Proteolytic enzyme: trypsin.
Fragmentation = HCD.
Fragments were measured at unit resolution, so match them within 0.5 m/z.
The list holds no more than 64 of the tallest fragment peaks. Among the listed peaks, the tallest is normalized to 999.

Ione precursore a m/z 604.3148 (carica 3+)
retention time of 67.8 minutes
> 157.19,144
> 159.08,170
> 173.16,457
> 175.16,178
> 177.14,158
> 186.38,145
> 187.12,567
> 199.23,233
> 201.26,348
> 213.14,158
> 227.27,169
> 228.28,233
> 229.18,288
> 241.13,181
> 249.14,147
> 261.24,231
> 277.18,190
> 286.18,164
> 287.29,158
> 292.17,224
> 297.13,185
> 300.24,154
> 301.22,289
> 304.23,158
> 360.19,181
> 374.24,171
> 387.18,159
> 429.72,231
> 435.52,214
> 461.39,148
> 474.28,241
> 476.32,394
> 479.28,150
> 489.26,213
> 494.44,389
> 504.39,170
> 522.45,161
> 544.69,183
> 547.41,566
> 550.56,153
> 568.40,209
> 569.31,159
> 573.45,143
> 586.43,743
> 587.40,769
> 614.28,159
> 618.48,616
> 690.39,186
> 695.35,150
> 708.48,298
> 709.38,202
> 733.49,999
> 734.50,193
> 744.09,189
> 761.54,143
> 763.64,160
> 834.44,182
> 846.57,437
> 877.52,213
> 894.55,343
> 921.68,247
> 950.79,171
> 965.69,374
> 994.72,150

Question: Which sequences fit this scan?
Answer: TAHLALTGEAIDAATAER - firm, 99%

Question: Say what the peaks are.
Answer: 157.19: y1-18; 173.16: b2; 175.16: y1; 304.23: y2; 476.32: y4; 494.44: b5; 547.41: y5; 618.48: y6; 708.48: b7; 733.49: y7; 734.50: y7 13C; 846.57: y8; 894.55: b9; 965.69: b10

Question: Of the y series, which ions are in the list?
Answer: y1, y2, y4, y5, y6, y7 and y8.

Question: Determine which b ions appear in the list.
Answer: b2, b5, b7, b9 and b10.

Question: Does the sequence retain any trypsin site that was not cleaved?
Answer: No missed cleavages.

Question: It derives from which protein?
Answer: Enoyl-CoA hydratase, putative (DR_0114, Q9RY37), residues 167 to 184.